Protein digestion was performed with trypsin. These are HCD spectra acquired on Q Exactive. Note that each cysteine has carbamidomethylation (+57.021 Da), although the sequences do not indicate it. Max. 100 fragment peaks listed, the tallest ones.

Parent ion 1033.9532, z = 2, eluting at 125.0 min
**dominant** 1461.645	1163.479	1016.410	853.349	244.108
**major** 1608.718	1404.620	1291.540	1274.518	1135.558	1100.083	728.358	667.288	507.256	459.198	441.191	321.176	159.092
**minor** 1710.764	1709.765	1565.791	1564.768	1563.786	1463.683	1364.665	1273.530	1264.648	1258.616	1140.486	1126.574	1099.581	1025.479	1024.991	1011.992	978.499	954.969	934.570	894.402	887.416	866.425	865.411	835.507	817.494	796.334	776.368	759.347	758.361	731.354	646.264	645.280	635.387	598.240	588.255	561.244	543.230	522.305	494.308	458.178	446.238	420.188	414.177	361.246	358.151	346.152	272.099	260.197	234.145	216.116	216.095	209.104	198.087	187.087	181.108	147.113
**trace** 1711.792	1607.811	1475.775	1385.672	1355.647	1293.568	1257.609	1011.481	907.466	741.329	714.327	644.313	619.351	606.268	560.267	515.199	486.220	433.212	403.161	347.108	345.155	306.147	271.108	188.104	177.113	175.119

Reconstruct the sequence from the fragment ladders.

For the precursor at m/z 1033.9532 in charge state 2+, the neutral mass is 2065.892 Da.

y ions: C-terminus first, starting mass water plus a proton (19.018):
y1 147.113: +128.095 = K
y2 234.145: +87.032 = S
y3 321.176: +87.031 = S
y4 507.256: +186.080 = W
y5 667.288: +160.032 = C(+57.02)
y6 796.334: +129.046 = E
y7 853.349: +57.015 = G
y8 1016.410: +163.061 = Y
y9 1163.479: +147.069 = F
y10 1291.540: +128.061 = Q
y11 1404.620: +113.080 = L/I
y12 1461.645: +57.025 = G
y13 1608.718: +147.073 = F
y14 1709.765: +101.047 = T
Difference between MH+ and the last y ion: 357.13 = residues left unassigned

Starting from a proton (1.007), the b series reads from the N-terminus:
b2 244.108: +243.101 = a mass that would fit D + Q, or E + N, or G + W
b3 358.151: +114.043 = N
b4 459.198: +101.047 = T
b5 606.268: +147.070 = F
b7 776.368: +170.100 = a mass that would fit A + V, or G + L/I

Sequence with mass gaps: <gap 243.101>NTFGLQFYGECWSSK. Mass does not tell L from I, so L stands for either.

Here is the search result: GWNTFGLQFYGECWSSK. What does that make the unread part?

243.101 = GW (calculated 243.101)
Calculated mass 2065.899 Da; observed 2065.892 Da.

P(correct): 99%
Annotation:
  1461.645 y12
  1163.479 y9
  853.349 y7
  1016.410 y8
  244.108 b2
  1291.540 y10
  667.288 y5
  159.092 imm(W)
  1274.518 y10-NH3
  321.176 y3
  1608.718 y13
  507.256 y4
  441.191 b4-H2O
  459.198 b4
  1404.620 y11
  216.116 a2
  234.145 y2
  358.151 b3
  588.255 b5-H2O
  147.113 y1
  759.347 b7-NH3
  1710.764 y14 iso1
  758.361 b7-H2O
  1273.530 y10-H2O
  446.238 internal FGLQ
  796.334 y6
  1709.765 y14
  645.280 b6-H2O
  776.368 b7
  420.188 internal NTFG
  306.147 internal TFG
  606.268 b5